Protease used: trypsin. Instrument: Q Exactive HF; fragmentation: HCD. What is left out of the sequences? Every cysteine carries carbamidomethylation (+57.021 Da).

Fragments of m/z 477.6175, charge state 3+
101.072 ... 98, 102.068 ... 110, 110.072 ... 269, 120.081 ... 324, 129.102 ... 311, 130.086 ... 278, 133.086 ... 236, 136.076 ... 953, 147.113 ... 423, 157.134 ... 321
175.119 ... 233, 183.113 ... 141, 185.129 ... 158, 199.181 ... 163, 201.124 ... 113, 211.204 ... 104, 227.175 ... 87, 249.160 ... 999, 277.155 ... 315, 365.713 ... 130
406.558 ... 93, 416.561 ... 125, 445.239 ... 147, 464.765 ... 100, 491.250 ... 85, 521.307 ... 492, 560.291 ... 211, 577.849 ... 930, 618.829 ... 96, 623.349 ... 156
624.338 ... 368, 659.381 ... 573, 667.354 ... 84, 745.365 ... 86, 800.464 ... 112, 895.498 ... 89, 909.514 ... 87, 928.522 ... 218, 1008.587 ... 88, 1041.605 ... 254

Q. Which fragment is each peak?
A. {"101.072": "imm. Q", "129.102": "y1-H2O", "130.086": "y1-NH3", "136.076": "imm. Y", "147.113": "y1", "183.113": "internal TV-H2O", "199.181": "internal IL-CO", "201.124": "internal TV", "227.175": "internal IL", "249.160": "a2", "277.155": "b2", "464.765": "y8 2+", "521.307": "y9 2+", "577.849": "y10 2+", "659.381": "y11 2+", "800.464": "y7", "928.522": "y8", "1041.605": "y9"}

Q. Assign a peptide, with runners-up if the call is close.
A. IYILQARPETVK (confidence 99%)

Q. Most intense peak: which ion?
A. The ion a2 accounts for m/z 249.160: the first 2 residues (IY), charge 1+, minus CO.